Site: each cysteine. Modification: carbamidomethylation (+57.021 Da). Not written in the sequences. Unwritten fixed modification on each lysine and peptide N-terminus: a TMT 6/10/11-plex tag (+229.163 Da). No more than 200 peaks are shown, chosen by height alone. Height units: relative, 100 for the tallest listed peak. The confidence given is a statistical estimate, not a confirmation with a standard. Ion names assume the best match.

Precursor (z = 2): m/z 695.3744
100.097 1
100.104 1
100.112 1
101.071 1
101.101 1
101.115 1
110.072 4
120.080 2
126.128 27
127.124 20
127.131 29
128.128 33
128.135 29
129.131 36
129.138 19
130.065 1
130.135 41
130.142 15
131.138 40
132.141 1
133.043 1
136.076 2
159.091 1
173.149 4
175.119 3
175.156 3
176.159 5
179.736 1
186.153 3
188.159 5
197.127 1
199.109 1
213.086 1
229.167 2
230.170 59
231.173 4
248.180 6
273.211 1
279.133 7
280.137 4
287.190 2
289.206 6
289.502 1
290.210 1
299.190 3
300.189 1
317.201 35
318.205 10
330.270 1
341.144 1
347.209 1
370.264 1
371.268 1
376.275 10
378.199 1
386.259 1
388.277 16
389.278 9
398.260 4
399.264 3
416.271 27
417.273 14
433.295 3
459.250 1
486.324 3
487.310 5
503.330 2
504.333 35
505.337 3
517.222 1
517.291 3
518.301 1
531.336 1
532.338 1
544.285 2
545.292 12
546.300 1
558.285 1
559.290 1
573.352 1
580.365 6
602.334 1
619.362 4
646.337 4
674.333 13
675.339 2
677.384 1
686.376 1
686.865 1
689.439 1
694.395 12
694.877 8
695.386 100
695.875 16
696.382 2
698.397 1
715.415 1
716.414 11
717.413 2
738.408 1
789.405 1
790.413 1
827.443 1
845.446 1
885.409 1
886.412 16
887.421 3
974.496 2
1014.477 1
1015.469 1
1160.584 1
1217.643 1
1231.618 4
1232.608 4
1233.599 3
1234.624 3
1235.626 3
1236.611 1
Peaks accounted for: imm(Q) (101.07), tag reporter (126.13), tag reporter (127.12), tag reporter (127.13), tag reporter (128.13), tag reporter (128.14), tag reporter (129.13), tag reporter (129.14), tag reporter (130.14), tag reporter (130.14), tag reporter (131.14), tag reporter 13C (132.14), imm(W) (159.09), cleaved tag (230.17), cleaved tag 13C (231.17), int PN[+0.9840]Q (341.14), y_1 (376.28), y_2-H2O (486.32), y_2-NH3 (487.31), y_2 (504.33), y_2 13C (505.34), a_2 (517.29), b_2 (545.29), b_2 13C (546.30), y_3-NH3 (602.33), y_3 (619.36), a_3 (646.34), b_3 (674.33), b_3 13C (675.34), prec-NH3++ (686.87), y_4-H2O (698.40), y_4 (716.41), y_4 13C (717.41), y_5-H2O (827.44), b_5 (886.41), b_5 13C (887.42), y_6 (974.50), b_6 (1014.48)
Matches:
* WEEPN[+0.9840]QK (confidence 99%)
Formula: C57[13C]8H98N12[15N]2O19; Mass error: +0.1 ppm; Bond coverage: 6 of 6; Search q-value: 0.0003

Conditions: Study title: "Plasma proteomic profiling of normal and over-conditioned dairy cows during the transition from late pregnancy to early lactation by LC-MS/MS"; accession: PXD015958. The biological material was derived from Bos taurus. The study asks how the plasma proteome of dairy cows changes during the transition from late pregnancy to early lactation, and whether it differs between over-conditioned (high body condition score) and normal cows. Plasma from 5 cows per group at days -49, +7 and +21 relative to calving was measured by TMT 10plex quantitative proteomics, with a pooled internal standard in each plex. Plasma proteins reduced (DTT), alkylated (IAA), acetone-precipitated, trypsin-digested, TMT 10plex labelled with a pooled internal standard (126); nano-LC C18 120 min gradient, Q Exactive Plus, positive mode, DDA Top8, HCD. Experimental condition: strain: Holstein; material: blood plasma. Enzymatic digestion was performed using trypsin. The measurements were made on Q Exactive Plus.